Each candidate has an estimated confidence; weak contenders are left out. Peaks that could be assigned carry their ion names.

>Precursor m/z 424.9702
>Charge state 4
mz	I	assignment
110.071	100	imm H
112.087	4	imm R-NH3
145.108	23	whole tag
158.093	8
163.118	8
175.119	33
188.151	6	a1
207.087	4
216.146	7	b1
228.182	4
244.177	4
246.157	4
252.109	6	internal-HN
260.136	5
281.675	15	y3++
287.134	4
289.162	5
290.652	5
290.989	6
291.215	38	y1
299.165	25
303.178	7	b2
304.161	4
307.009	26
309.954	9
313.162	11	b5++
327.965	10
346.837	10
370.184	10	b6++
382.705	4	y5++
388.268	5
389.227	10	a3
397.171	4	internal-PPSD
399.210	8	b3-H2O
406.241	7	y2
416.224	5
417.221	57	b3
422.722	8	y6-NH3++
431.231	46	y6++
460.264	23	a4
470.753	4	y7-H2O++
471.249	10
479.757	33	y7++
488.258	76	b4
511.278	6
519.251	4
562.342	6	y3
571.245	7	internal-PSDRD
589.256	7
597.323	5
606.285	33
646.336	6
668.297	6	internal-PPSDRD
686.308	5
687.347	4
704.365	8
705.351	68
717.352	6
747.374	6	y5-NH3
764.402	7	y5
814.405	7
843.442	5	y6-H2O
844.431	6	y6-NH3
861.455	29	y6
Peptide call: [iTRAQ4plex]-ASNAHNPPSDRDK[iTRAQ4plex] - confident
Modifications: an iTRAQ 4-plex tag on the N-terminus and an iTRAQ 4-plex tag on K13; Calculated mass: 1695.8532 Da; Precursor mass error: -0.9 ppm; Matched intensity: 63%; Cleavages seen: 11 of 12; Taxon: Mus musculus; Residues the ladder does not order: S9-D10

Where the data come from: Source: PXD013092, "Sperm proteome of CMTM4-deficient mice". The material is from Mus musculus. Cmtm4 knockout mice made by CRISPR-Cas9 show male infertility. Sperm proteins from pooled knockout and wild-type mice were compared by iTRAQ-labelled quantitative proteomics. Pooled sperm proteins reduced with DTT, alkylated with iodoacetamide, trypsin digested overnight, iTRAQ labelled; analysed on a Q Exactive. Experimental condition: material: sperm; itraq mix: Cmtm4 knockout and wild type. Proteins were cut into peptides with trypsin. Instrument of acquisition: Q Exactive.